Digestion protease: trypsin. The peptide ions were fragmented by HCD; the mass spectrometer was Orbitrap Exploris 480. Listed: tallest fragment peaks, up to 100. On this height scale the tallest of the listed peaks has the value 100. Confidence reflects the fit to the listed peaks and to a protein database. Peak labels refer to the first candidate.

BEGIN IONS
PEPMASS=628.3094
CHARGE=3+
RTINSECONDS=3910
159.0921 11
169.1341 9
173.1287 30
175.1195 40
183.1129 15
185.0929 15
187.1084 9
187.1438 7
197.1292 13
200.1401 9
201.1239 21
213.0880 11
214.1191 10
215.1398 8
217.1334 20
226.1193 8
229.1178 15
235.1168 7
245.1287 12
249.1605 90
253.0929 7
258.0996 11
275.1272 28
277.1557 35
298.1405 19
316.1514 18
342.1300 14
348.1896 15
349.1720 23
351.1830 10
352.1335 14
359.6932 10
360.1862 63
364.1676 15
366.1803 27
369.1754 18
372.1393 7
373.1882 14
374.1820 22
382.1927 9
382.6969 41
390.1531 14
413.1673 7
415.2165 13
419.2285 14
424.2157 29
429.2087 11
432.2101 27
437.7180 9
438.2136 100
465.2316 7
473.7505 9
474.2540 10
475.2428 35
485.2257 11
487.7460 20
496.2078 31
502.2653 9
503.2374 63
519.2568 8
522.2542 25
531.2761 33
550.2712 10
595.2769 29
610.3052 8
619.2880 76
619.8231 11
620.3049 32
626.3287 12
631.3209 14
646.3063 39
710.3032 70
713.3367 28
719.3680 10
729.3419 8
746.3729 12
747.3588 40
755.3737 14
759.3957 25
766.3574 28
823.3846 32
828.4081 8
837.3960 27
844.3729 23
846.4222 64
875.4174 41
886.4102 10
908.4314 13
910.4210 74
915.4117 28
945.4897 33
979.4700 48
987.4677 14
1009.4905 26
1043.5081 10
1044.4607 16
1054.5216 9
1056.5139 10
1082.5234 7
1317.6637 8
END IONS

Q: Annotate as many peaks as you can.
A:
200.1401 a2
298.1405 y5++
349.1720 y3
429.2087 b7-NH3++
432.2101 y4-CH4SO
437.7180 b7++
485.2257 b4-NH3
496.2078 y4
522.2542 b9-NH3++
531.2761 y5-CH4SO
595.2769 y5
646.3063 y6-CH4SO
710.3032 y6
729.3419 b6-NH3
746.3729 b6
823.3846 y7
846.4222 y8-CH4SO
910.4210 y8
945.4897 y9-CH4SO
1009.4905 y9
1043.5081 b9-NH3
1317.6637 y12-CH4SO

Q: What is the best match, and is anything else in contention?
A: LNHHPFQVSIDVM(ox)SDK
Confidence: 0.99
Competing matches: none in contention

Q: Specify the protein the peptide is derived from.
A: Sex-specific storage-protein 1 (SP1, P09179), residues 508 to 523; the same sequence is also encoded elsewhere (other genes: 1).

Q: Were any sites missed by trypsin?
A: The peptide contains none.

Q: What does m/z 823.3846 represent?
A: m/z: 823.3846 | Ion: y7 | Description: the last 7 residues (IDVMSDK), charge 1+